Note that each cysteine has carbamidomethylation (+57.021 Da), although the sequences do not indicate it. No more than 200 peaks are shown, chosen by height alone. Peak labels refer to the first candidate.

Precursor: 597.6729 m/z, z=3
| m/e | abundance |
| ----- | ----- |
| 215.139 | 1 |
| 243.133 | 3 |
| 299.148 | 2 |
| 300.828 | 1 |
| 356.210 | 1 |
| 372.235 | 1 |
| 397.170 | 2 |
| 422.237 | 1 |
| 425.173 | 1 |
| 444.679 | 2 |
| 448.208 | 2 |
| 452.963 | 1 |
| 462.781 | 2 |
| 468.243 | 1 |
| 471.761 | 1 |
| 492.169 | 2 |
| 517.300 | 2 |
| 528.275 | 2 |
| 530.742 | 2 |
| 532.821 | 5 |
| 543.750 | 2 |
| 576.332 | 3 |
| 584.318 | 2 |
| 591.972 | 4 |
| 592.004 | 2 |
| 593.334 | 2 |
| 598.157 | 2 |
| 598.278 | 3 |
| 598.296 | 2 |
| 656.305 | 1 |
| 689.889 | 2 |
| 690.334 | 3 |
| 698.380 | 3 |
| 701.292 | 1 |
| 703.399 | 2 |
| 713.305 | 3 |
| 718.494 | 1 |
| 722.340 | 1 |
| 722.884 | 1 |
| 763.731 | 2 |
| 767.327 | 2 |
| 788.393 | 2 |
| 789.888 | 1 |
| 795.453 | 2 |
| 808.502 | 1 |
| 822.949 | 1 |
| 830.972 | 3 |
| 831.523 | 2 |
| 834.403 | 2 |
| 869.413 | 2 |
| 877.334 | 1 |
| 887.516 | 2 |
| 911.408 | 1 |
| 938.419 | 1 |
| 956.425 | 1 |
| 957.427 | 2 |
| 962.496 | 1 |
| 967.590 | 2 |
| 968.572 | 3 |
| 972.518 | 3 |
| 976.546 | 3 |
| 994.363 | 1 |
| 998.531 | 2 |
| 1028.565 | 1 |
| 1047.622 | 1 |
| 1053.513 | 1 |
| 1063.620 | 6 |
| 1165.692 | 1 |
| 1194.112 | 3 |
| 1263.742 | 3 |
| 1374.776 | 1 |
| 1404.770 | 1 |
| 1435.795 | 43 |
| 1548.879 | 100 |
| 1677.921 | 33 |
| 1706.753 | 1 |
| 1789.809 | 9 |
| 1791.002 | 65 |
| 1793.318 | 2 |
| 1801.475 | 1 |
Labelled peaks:
y8	1063.620
y10	1263.742
y11 2+	689.889
y12	1435.795
y13	1548.879
y14	1677.921
b2	243.133
b9	962.496
b14 2+	822.949
a2	215.139
p-NH3 3+	592.004
p	1791.002
Possible peptides:
1. IELGDVTPHNIK[+86.0368]QLK	0.65
2. IELGDVTPHNIKQLK[+86.0368]	0.20
Taxon: Mus musculus | Precursor neutral mass: 1789.997 Da

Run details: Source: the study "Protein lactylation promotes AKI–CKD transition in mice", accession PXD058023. The sample comes from Mus musculus. The sample: material: kidney. Proteolytic enzyme: trypsin. For these measurements the instrument was timsTOF Pro. Fragment m/z values are singly charged equivalents where a charge could be assigned, and as recorded otherwise.